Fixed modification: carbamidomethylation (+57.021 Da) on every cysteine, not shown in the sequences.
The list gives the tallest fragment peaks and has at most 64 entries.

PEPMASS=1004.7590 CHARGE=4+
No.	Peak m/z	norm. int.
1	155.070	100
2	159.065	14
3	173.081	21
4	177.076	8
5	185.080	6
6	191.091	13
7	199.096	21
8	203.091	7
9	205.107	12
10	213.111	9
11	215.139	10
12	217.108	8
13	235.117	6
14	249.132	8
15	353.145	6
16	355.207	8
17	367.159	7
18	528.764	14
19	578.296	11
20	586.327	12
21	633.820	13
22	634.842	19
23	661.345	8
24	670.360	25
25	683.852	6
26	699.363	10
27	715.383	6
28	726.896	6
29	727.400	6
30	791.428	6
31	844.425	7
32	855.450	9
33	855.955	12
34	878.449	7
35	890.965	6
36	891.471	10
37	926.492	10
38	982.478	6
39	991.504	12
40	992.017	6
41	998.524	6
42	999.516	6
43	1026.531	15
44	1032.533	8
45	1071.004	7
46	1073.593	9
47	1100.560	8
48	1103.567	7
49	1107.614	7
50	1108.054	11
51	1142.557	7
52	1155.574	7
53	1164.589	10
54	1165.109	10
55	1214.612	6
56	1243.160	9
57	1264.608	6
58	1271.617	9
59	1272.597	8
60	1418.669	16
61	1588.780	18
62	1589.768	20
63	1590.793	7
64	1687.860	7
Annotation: y3 +HAK = 355.207, y6 +CAI = 699.363, y8 +NL = 926.492, y10 +DT = 1142.557, y11 +E = 1271.617, y12 +F = 1418.669, y14 +GL = 1588.780, y15 +V = 1687.860, y15²⁺ = 844.425, b9²⁺ = 528.764, b10 +V = 1155.574, b10²⁺ = 578.296, b11²⁺ +L = 634.842, b12²⁺ +A = 670.360, b13²⁺ +L = 726.896, b14²⁺ +Q[+0.9840] = 791.428, b15²⁺ +E = 855.955, b16²⁺ +A = 891.471, b18²⁺ +AE = 991.504, b18³⁺ = 661.345, b21²⁺ +AYL = 1165.109, b22²⁺ +V = 1214.612, b23²⁺ +G = 1243.160, b18-H2O²⁺ = 982.478, b13²⁺ 13C = 727.400
First choice: TDLRFQSHAVLALQ[+0.9840]EAAEAYLVGLFEDTNLCAIHAK
Assignment confidence: fair, 65%
Not ruled out: TDLRFQSHAVLALQEAAEAYLVGLFEDTNLCAIHAK via the M+1 peak (speculative, 25%)
A deamidated peptide is hard to tell from a heavier isotope of the unmodified one.
Precursor neutral mass: 4015.007 Da

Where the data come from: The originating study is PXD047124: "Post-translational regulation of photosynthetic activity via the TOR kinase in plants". Origin (species): Nicotiana benthamiana. Agroinfiltrated leaves; biotin-labelled proteins enriched on streptavidin beads, or GFP-fusions immunoprecipitated with anti-GFP nanobody beads; on-bead or S-trap trypsin digestion; C18 nanoLC, Q Exactive Plus positive mode, top-10 DDA. Recorded for this sample: material: leaf; treatment: vehicle (DMSO). Digestion protease: trypsin. The method of fragmentation was HCD.